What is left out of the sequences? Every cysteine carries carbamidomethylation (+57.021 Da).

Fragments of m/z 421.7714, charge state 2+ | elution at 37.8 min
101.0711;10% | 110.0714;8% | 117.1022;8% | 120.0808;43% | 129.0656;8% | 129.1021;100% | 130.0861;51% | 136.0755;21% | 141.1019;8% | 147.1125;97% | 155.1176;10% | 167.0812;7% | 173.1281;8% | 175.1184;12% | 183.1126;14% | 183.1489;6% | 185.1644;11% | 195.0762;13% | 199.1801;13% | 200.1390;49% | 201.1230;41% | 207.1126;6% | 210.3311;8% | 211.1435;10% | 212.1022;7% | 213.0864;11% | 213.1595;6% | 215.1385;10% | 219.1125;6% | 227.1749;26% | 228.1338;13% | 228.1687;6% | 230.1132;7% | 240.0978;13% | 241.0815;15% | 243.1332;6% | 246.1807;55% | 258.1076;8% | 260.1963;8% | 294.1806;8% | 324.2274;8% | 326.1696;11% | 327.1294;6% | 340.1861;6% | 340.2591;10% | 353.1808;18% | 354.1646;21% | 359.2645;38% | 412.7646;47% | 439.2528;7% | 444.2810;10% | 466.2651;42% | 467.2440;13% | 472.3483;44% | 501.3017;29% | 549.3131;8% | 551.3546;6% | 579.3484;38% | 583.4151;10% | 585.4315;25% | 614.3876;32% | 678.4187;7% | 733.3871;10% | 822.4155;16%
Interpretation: QEILLVK
Match confidence: confident, 99%
Could also be: none found
Mods: none; Elemental formula: C39H71N9O11; Calculated monoisotopic mass: 841.5273 Da; Precursor error: +1.1 ppm; Share of listed intensity explained: 60%; Bonds covered: 5 of 6; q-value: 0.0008; Source protein: Radixin-like (LOC116303168, A0A6P8IQI0); Order taken from the database: Q1-E2
Peak assignments:
101.0711;10% (a1) | 110.0714;8% (unassigned) | 117.1022;8% (unassigned) | 120.0808;43% (unassigned) | 129.0656;8% (unassigned) | 129.1021;100% (y1-H2O) | 130.0861;51% (y1-NH3) | 136.0755;21% (unassigned) | 141.1019;8% (unassigned) | 147.1125;97% (y1) | 155.1176;10% (unassigned) | 167.0812;7% (unassigned) | 173.1281;8% (unassigned) | 175.1184;12% (unassigned) | 183.1126;14% (unassigned) | 183.1489;6% (unassigned) | 185.1644;11% (LV-CO internal) | 195.0762;13% (unassigned) | 199.1801;13% (IL-CO internal) | 200.1390;49% (unassigned) | 201.1230;41% (unassigned) | 207.1126;6% (unassigned) | 210.3311;8% (unassigned) | 211.1435;10% (unassigned) | 212.1022;7% (unassigned) | 213.0864;11% (unassigned) | 213.1595;6% (LV internal) | 215.1385;10% (EI-CO internal) | 219.1125;6% (unassigned) | 227.1749;26% (IL internal) | 228.1338;13% (unassigned) | 228.1687;6% (y2-H2O) | 230.1132;7% (a2) | 240.0978;13% (b2-H2O) | 241.0815;15% (b2-NH3) | 243.1332;6% (EI internal) | 246.1807;55% (y2) | 258.1076;8% (b2) | 260.1963;8% (unassigned) | 294.1806;8% (unassigned) | 324.2274;8% (unassigned) | 326.1696;11% (unassigned) | 327.1294;6% (unassigned) | 340.1861;6% (unassigned) | 340.2591;10% (ILL internal) | 353.1808;18% (b3-H2O) | 354.1646;21% (b3-NH3) | 359.2645;38% (y3) | 412.7646;47% (parent-H2O++) | 439.2528;7% (unassigned) | 444.2810;10% (unassigned) | 466.2651;42% (b4-H2O) | 467.2440;13% (b4-NH3) | 472.3483;44% (y4) | 501.3017;29% (unassigned) | 549.3131;8% (unassigned) | 551.3546;6% (unassigned) | 579.3484;38% (b5-H2O) | 583.4151;10% (unassigned) | 585.4315;25% (y5) | 614.3876;32% (unassigned) | 678.4187;7% (b6-H2O) | 733.3871;10% (unassigned) | 822.4155;16% (unassigned)

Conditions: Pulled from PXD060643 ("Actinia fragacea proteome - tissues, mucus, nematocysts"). Organism of origin: Actinia fragacea. Sample details: material: nematocysts; extract: SDT buffer protein extract, trypsin digest. Proteins were subjected to digestion with trypsin. MS/MS acquired on Q Exactive HF.